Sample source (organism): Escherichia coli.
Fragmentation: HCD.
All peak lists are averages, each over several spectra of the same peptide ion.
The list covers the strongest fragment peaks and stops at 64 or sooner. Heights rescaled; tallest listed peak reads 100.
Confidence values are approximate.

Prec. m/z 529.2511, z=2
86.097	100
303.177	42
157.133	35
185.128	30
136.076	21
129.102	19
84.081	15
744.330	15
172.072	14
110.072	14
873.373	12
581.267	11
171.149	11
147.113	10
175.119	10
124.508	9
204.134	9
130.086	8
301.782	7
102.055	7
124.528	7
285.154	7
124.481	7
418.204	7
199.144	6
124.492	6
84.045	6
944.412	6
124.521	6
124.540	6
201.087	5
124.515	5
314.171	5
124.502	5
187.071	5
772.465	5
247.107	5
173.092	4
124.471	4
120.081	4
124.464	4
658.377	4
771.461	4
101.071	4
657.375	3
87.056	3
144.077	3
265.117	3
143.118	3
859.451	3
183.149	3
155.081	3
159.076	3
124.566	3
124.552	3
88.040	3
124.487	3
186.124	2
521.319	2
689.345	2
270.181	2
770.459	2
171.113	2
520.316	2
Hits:
- LAEYYDQR, probability 99%
Mods: none
Elemental formula: C47H68N12O16
Protein's organism: Escherichia coli
Residues whose order the peaks leave open: none
Identified fragments:
175.119,y1
303.177,y2
418.204,y3
581.267,y4
744.330,y5
873.373,y6
944.412,y7
185.128,b2
314.171,b3
157.133,a2
173.092,internal AE-CO
201.087,internal AE
84.045,immonium E-H2O
86.097,immonium L/I
88.040,immonium D
101.071,immonium Q
102.055,immonium E
136.076,immonium Y